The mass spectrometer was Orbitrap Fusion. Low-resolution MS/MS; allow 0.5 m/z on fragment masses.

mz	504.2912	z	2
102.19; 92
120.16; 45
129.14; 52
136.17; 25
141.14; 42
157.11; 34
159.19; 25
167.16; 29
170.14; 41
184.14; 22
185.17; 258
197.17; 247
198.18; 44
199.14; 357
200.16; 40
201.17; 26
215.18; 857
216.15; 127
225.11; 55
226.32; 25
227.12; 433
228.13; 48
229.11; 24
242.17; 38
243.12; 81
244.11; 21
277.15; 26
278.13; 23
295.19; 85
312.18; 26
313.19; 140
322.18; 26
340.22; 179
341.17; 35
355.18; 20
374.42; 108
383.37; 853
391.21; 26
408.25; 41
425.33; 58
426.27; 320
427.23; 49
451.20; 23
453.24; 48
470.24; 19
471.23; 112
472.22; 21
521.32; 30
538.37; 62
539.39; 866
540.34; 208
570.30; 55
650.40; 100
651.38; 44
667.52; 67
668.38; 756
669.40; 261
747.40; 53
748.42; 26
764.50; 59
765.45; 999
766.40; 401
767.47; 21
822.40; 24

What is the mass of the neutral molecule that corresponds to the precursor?
Mass (neutral) 1006.568 Da, computed as (m/z − 1.00728) × 2.

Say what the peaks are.
y1 +R(+10) (185.17); y2 +Q (313.19); y3 +L (426.27); y4 +L (539.39); y5 +E (668.38); y6 +P (765.45); y6²⁺ (383.37); b2 +EL (243.12); b3 +P (340.22); y1-H2O (167.16); y2-H2O (295.19); y3-H2O (408.25); y4-H2O (521.32); y5-H2O (650.40); y6-H2O (747.40); y6-H2O²⁺ (374.42); b2-H2O (225.11); b3-H2O (322.18); b4-H2O (451.20); a1 (102.19); a2 (215.18); a3 (312.18); y3 iso1 (427.23); y4 iso1 (540.34); y5 iso1 (669.40); y6 iso1 (766.40)

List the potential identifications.
ELPELLQR(+10) (very strong, 99%)

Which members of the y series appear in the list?
y1, y2, y3, y4, y5 and y6.